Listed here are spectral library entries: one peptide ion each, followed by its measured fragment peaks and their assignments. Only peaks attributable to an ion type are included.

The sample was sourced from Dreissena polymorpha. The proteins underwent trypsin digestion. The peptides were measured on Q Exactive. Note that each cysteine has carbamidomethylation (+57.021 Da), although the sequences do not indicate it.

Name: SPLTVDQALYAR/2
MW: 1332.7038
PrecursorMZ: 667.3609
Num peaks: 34
101.071 4 Imm-Q
136.076 30 Imm-Y
157.097 57 a2
173.129 10 TV-CO internal
175.119 27 y1
183.149 24 PL-CO internal
185.092 57 b2
187.144 6 LT-CO internal
197.128 6 LT-H2O internal
201.123 9 TV internal
211.144 14 PL internal
215.139 9 LT internal
246.155 8 y2
280.166 22 b3-H2O
294.181 13 PLT-H2O internal
298.176 24 b3
312.192 8 PLT internal
315.128 5 DQA internal
371.227 6 a4
381.213 30 b4-H2O
392.192 5 y3-NH3
399.224 14 b4
409.219 21 y3
480.279 6 b5-H2O
522.305 23 y4
593.342 16 y5
614.834 4 y11-H2O^2
704.378 8 y6-NH3
721.400 51 y6
819.399 4 y7-NH3
836.426 76 y7
935.495 62 y8
1036.543 100 y9
1149.628 36 y10
Conf.: 99%